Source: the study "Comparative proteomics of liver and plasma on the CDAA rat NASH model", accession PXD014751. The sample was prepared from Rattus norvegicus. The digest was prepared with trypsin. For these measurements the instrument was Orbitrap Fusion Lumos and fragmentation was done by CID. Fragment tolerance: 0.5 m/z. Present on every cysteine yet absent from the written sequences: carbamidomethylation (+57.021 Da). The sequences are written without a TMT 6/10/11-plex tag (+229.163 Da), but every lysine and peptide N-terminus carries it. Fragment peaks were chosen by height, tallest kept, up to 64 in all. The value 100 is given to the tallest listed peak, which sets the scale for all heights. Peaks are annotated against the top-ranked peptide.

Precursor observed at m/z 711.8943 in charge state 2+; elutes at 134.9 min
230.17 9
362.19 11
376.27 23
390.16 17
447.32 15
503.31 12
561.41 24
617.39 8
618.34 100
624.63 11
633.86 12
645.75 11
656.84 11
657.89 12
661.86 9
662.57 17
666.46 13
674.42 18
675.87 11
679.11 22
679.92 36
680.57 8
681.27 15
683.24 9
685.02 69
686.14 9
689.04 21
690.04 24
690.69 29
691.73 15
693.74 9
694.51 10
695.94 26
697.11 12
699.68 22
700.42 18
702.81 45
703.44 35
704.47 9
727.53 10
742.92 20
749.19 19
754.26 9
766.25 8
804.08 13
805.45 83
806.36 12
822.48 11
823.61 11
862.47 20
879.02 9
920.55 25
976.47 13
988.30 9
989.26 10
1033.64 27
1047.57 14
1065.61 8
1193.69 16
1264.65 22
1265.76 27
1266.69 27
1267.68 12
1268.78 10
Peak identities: y1 +K at 376.27; y2 +A at 447.32; y3 +N at 561.41; y4 +L at 674.42; y5 +M at 805.45; y6 +D at 920.55; y7 +I at 1033.64; b1 +C at 390.16; b2 +I at 503.31; b3 +D at 618.34; b5 +ML at 862.47; b6 +N at 976.47; b7 +A at 1047.57; a1 at 362.19; precursor-H2O++ at 702.81; y5 13C at 806.36
Best hit: CIDMLNAK
Match confidence: 99%
Other possibilities: none
Modified residues: only the fixed ones
Precursor error: -2.5 ppm
Bonds covered: 7 of 7
Observed mass: 1421.774 Da